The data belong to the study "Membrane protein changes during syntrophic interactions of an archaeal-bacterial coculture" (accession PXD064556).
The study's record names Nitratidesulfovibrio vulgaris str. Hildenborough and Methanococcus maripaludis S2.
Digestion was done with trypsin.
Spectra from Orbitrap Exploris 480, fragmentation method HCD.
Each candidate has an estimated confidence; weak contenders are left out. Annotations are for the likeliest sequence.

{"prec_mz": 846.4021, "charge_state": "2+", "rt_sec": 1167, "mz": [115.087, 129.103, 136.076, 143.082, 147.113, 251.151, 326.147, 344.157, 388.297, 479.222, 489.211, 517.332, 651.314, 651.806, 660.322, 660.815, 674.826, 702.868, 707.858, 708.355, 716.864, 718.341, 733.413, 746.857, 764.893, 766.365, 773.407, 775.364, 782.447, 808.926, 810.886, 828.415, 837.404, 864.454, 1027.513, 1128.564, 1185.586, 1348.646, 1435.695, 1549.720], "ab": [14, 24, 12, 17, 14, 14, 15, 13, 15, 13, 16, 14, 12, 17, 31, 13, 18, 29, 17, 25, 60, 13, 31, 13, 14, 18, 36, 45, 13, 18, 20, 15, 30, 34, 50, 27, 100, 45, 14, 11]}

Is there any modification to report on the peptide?
No.

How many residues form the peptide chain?
16 residues long.

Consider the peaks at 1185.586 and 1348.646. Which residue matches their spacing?
The gap amounts to 163.060; the matching residue is tyrosine (Y) at residue mass 163.063.

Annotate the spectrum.
115.087 a2+, 129.103 y1-H2O+, 136.076 Imm-Y, 143.082 b2+, 147.113 y1+, 326.147 b5-H2O+, 344.157 b5+, 388.297 y3+, 489.211 b6-H2O+, 517.332 y4+, 674.826 y11++, 718.341 y12++, 733.413 y6+, 746.857 y13++, 766.365 y14-H2O++, 775.364 y14++, 810.886 y15++, 837.404 precursor-H2O++, 864.454 y7+, 1027.513 y8+, 1128.564 y9+, 1185.586 y10+, 1348.646 y11+, 1435.695 y12+, 1549.720 y14+

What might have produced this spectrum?
AAGGSYGTYMSEEKLK 99%

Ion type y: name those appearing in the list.
y1, y3, y4, y6, y7, y8, y9, y10, y11, y12, y13, y14 and y15.